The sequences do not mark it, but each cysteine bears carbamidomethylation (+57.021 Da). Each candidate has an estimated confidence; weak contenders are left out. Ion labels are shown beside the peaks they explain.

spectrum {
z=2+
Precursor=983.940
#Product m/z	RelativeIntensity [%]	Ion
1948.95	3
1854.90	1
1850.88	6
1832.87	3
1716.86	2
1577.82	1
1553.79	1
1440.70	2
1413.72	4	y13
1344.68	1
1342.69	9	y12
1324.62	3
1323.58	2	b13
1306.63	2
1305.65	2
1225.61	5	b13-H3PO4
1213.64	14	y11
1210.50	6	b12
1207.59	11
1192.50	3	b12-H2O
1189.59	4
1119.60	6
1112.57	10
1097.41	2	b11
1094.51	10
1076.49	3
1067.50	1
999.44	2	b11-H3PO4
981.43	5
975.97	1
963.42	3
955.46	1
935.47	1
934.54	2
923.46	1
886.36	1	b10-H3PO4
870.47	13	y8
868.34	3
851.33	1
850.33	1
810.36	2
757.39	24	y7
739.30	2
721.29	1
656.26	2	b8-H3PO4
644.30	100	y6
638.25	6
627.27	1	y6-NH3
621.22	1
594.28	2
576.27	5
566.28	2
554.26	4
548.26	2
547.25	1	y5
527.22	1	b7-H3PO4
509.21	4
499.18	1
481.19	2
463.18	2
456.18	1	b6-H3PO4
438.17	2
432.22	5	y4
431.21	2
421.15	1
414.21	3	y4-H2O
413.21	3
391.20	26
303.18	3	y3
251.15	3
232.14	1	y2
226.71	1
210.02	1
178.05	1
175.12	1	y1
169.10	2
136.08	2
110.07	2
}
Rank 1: GGGSS(ph)QAETELLIPDEAGR - 65%; else GGGS(ph)SQAETELLIPDEAGR - 30%
Organism: Homo sapiens

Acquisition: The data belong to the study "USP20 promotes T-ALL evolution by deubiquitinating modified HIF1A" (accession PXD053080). Species: Homo sapiens. NP-40 lysis of USP20-Flag-overexpressing cells; anti-Flag or IgG immunoprecipitation with Protein A/G beads; tryptic digestion; nanoLC (EASY-nLC 1200, 25 cm C18, 90 min gradient) on an Orbitrap Exploris 480 with DDA HCD; MaxQuant search. Experimental condition: material: cell lysate immunoprecipitate; genotype: USP20-Flag overexpression; treatment: anti-Flag (USP20-Flag) pull-down. Digestion was done with trypsin. What were the spectra measured on? Orbitrap Exploris 480. The software merged each recognised isotope cluster into one peak at charge 1.